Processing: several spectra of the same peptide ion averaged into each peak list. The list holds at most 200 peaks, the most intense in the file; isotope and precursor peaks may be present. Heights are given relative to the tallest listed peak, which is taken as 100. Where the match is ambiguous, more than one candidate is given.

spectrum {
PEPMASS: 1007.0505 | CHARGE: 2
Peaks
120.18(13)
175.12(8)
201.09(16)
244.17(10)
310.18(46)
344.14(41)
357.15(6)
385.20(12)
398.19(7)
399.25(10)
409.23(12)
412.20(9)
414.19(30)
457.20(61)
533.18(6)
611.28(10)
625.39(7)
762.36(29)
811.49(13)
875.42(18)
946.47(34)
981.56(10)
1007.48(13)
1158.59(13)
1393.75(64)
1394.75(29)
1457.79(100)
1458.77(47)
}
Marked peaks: 414.19 -> y(4); 762.36 -> y(7); 875.42 -> y(8); 946.47 -> y(9); 1158.59 -> y(11); 1457.79 -> y(14); 457.20 -> b(4); 201.09 -> y(2)-NH3; 310.18 -> b(3)-H2O; 625.39 -> a(6); 1458.77 -> y(14) M+1
Rank 1: LTLEVPSDLVALSNM(ox)PVAK - good, 90%
Formula: C89H153N21O29S
Calculated mass: 2012.0864 Da
Explained intensity: 60%
Backbone bonds with an ion: 7 of 18
Residues the ladder does not order: L1-E4, P6-D8, L9-V10, S13-M15, P16-K19

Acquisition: Biological source: Zea mays. MS2 fragmentation method: HCD. MS2 resolution: low (0.5 m/z tolerance).